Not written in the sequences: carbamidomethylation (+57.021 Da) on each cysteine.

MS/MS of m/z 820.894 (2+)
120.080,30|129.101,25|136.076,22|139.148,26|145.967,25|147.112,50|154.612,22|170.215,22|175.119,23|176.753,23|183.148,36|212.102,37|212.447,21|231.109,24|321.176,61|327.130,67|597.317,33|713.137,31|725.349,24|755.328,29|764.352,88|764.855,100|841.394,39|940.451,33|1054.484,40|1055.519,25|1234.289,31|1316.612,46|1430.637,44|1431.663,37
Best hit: LPNDFNVDEYISSK [99%]
Modified residues: none
Molecular formula: C73H109N17O26
Explained intensity: 67%
Bonds covered: 9 of 13
From protein: Protein unc-112 (unc-112, Q18685)
Protein's organism: Caenorhabditis elegans
Precursor neutral mass: 1639.773 Da
Order not shown by the fragments: D4-F5, D8-E9, Y10-I11
Fragment matches:
- 147.112: y1
- 321.176: y3
- 597.317: y5
- 841.394: y7
- 940.451: y8
- 1054.484: y9
- 1316.612: y11
- 1430.637: y12
- 764.352: y13++
- 129.101: y1-H2O
- 183.148: a2
- 212.102: int PN
- 327.130: int PND
- 120.080: immonium F
- 136.076: immonium Y
- 764.855: y13++ isotope

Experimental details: The sample material stems from Caenorhabditis elegans. Sample details: material: embryos; treatment: heat stress (26 °C); extract: GFP-Trap immunoprecipitation. The protease here was trypsin. Data were collected with HCD fragmentation on Orbitrap Exploris 480.